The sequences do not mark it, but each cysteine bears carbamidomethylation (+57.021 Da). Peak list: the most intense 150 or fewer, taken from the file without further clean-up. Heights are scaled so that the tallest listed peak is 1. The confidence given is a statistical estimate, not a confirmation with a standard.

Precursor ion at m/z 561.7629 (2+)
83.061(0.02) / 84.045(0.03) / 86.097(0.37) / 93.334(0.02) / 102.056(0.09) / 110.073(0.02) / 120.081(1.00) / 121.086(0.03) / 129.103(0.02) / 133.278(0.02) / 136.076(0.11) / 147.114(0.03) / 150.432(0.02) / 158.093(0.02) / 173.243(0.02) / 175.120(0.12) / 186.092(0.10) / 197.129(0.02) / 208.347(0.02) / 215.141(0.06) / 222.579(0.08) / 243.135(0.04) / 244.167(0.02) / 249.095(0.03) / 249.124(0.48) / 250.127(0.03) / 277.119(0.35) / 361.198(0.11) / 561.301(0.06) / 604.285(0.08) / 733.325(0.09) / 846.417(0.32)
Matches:
#1 FELENEWR 0.99
PTMs: none; Chemical formula: C51H71N13O16; Error: -2.6 ppm; Share of listed intensity explained: 84%; Bond coverage: 5 of 7; Protein's organism: Sordaria macrospora; Neutral mass: 1121.511 Da
Fragment annotation:
84.045	imm E-18
86.097	imm L/I
102.056	imm E
120.081	imm F
121.086	imm F isotope
158.093	y1-17
175.120	y1
215.141	int(EL-28)
243.135	int(EL)
249.124	a2
250.127	a2 isotope
277.119	b2
361.198	y2
604.285	y4
733.325	y5
846.417	y6

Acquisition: Sample source (organism): Sordaria macrospora. Conditions of this sample: material: mycelium, biotin affinity-enriched proteins; medium: Biomalt maize medium. Proteolytic enzyme: trypsin. Spectra from Q Exactive HF. Charge deconvolution was applied to those fragments whose charge was readable.